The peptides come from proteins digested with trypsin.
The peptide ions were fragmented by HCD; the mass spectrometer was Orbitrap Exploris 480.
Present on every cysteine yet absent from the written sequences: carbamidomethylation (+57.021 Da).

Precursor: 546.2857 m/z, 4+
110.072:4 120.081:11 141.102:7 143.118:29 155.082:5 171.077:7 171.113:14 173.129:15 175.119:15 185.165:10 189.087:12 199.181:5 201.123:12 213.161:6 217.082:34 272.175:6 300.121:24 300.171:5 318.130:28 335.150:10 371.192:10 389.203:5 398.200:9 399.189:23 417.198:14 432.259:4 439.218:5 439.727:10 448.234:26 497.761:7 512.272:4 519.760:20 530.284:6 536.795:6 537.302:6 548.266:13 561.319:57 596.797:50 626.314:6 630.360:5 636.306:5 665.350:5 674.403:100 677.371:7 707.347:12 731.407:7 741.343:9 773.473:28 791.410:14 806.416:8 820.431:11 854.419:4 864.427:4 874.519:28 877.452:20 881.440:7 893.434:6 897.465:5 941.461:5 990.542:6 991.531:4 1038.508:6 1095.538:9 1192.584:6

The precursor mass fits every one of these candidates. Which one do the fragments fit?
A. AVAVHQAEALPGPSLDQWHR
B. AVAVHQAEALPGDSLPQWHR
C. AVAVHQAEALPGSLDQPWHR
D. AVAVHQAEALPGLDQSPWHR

Best fit: A

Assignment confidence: 0.99
Fragment annotation:
110.072 → imm H
143.118 → a2
171.113 → b2
175.119 → y1
398.200 → y10^3
519.760 → y8^2
548.266 → y9^2
596.797 → y10^2
626.314 → y4
677.371 → b7
741.343 → y5
806.416 → b8
854.419 → y6
877.452 → b9
941.461 → y7
990.542 → b10
1038.508 → y8
1095.538 → y9
1192.584 → y10
Likely interfering peptide: TDTVIILCR, 2+, precursor 545.80. Ions: b2 217.082, b3 318.130, y2 335.150, b4 417.198, y3 448.234, b5 530.284, y4 561.319, y5 674.403, y6 773.473, y7 874.519